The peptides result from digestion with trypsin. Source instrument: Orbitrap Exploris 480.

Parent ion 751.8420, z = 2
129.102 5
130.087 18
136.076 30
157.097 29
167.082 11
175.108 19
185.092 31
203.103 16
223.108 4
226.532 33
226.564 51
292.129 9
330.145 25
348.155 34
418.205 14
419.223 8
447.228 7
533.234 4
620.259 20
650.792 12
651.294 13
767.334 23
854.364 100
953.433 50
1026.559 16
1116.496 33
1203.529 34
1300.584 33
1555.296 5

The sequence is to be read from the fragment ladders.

The precursor, m/z 751.8420 with charge state 2+, has neutral mass 1501.669 Da.

y series (read from the C-terminus; start 19.018, water plus a proton):
y? 418.205: +399.187 = a stretch that the mass alone does not identify
y? 533.234: +115.029 = D
y? 620.259: +87.025 = S
y? 767.334: +147.075 = F
y? 854.364: +87.030 = S
y? 953.433: +99.069 = V
y? 1116.496: +163.063 = Y
y? 1203.529: +87.033 = S
y? 1300.584: +97.055 = P
Remainder from the last y ion to MH+: 202.09 = a gap (could be A + M, or T + T, in either order)

Result: (202.09 Da)PSYVSFSD(399.187 Da), incomplete where a mass is shown.

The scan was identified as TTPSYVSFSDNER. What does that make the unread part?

Gap 202.09 -> TT (202.095)
Gap 399.187 -> NER (399.187)
Calculated mass 1501.669 Da; observed 1501.669 Da.

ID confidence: confident, 99%
Peak labels:
136.08,immonium Y
175.11,a2
185.09,b2-H2O
203.10,b2
330.15,int(PSY-H2O)
348.16,int(PSY)
418.21,y3
447.23,int(PSYV)
533.23,y4
620.26,y5
650.79,y11(2+)
651.29,y11(2+) isotope
767.33,y6
854.36,y7
953.43,y8
1116.50,y9
1203.53,y10
1300.58,y11